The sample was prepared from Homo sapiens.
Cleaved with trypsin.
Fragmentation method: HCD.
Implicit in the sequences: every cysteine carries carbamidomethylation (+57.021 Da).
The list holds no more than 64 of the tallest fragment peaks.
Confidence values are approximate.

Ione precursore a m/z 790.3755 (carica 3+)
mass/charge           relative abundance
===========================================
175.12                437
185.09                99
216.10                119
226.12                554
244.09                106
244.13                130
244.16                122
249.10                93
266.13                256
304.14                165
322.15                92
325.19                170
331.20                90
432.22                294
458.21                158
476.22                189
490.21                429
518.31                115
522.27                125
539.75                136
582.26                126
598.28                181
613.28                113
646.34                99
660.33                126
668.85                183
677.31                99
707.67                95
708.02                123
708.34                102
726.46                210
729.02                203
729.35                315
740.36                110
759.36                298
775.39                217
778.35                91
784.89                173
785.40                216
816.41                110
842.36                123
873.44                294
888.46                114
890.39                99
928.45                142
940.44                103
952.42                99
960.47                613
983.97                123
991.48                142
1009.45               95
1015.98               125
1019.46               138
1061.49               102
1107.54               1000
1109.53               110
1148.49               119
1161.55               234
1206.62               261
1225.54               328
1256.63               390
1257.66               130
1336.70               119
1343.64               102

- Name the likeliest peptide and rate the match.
  #1 SPHQGFM(+15.99)PGAHVFSGGVLDAADR (prob. 99%)

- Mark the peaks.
  175.12 (y1), 185.09 (b2), 226.12 (internal PGA), 266.13 (internal GAH), 304.14 (b3-H2O), 322.15 (b3), 432.22 (y4), 490.21 (b5-NH3), 582.26 (b11²⁺), 660.33 (y6), 729.02 (y21³⁺), 729.35 (y21³⁺ isotope), 784.89 (y16²⁺), 816.41 (y8), 873.44 (y9), 960.47 (y10), 1015.98 (y20-NH3²⁺), 1107.54 (y11), 1206.62 (y12)